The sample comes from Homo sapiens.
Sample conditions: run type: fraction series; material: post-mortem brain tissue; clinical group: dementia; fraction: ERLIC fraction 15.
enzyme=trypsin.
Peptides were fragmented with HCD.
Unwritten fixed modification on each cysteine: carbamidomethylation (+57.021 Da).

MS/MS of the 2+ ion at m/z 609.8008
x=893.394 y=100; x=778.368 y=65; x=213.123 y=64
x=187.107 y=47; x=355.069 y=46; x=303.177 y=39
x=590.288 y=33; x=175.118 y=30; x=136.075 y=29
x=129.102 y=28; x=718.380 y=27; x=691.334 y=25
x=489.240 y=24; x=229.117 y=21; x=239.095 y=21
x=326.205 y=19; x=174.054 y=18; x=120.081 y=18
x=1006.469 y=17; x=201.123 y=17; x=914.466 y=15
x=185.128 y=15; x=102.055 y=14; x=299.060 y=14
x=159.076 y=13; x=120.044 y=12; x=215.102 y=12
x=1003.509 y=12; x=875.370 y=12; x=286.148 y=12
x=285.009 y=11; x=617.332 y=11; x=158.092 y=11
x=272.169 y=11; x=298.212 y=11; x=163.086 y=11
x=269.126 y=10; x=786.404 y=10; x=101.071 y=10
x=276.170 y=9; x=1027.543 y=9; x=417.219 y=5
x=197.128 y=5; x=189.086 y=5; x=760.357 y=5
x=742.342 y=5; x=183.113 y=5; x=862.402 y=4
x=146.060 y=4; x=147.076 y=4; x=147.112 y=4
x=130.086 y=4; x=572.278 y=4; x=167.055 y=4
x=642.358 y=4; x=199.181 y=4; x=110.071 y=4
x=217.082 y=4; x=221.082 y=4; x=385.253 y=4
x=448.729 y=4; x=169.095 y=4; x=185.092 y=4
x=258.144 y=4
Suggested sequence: [+42.0106]-GIIDSTTGEQR
ID confidence: very high, 99%
Modified residues: acetylation on the N-terminus; Formula: C49H83N15O21; Monoisotopic mass: 1217.5888 Da; Mass error: -1.4 ppm; Backbone bonds with an ion: 8 of 10; Species: Homo sapiens
Identified fragments:
ion	m/z
immonium Q	101.071
immonium E	102.055
y1-NH3	158.092
internal-TG	159.076
y1	175.118
a2	185.128
internal-ST	189.086
internal-ID-CO	201.123
b2	213.123
internal-ID	229.117
y2-NH3	286.148
a3	298.212
y2	303.177
b3	326.205
y4	489.240
y5-H2O	572.278
y5	590.288
y6	691.334
y7-H2O	760.357
y7	778.368
y8	893.394
y9	1006.469